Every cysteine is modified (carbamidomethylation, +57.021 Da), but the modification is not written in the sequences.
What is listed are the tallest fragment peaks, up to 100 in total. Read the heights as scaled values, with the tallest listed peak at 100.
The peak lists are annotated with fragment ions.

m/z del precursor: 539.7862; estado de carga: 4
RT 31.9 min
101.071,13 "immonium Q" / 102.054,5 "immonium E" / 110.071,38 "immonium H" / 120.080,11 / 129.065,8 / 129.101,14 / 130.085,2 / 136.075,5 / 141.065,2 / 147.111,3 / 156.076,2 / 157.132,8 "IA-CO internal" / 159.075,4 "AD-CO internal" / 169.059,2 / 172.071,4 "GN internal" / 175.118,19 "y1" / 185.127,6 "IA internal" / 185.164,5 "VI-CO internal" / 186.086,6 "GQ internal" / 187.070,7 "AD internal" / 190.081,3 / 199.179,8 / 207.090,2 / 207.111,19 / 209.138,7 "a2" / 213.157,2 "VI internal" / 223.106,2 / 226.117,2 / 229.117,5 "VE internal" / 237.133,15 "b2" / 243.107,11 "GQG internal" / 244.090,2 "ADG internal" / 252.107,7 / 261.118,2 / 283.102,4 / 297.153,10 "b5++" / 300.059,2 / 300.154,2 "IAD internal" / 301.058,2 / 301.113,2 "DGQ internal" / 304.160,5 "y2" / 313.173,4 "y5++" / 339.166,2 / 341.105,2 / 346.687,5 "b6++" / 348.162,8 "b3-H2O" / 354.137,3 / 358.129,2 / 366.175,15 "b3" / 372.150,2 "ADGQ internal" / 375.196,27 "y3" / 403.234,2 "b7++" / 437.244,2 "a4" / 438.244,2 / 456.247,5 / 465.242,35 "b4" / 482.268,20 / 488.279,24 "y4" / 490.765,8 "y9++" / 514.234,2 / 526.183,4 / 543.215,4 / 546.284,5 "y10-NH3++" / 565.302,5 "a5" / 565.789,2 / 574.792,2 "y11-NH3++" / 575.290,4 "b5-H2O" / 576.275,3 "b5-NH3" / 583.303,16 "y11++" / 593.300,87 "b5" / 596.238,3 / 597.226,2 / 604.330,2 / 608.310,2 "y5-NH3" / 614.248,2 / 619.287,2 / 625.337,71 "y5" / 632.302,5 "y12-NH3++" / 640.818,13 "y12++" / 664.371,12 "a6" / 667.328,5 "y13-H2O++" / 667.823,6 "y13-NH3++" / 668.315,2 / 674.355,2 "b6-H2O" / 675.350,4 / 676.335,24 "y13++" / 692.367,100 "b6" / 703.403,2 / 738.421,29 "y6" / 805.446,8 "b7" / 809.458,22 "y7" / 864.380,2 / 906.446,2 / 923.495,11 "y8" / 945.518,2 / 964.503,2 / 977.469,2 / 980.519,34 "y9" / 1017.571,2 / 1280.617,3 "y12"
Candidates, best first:
1) HVEVQVIADGQGNAIHLAER: confident
Mods: none
Chemical formula: C92H150N30O30
Monoisotopic mass: 2155.1134 Da
Precursor mass error: +1.1 ppm
Neutral mass: 2155.116 Da

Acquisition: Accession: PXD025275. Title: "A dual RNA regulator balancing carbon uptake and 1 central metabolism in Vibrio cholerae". Origin (species): Vibrio cholerae O1 biovar El Tor str. N16961. Anti-FLAG co-immunoprecipitation from mid-log LB cultures; SP3 cleanup, reduction, alkylation, trypsin digestion; nanoLC on Acclaim PepMap C18 (50 cm) coupled to Q Exactive Plus; Proteome Discoverer SequestHT search. Conditions of this sample: material: cell lysate immunoprecipitate; genotype: wild type with empty vector control; treatment: anti-FLAG pull-down; medium: LB; time: mid-log phase. Enzyme used for proteolysis: trypsin. Fragmentation by HCD; spectra measured on Q Exactive Plus.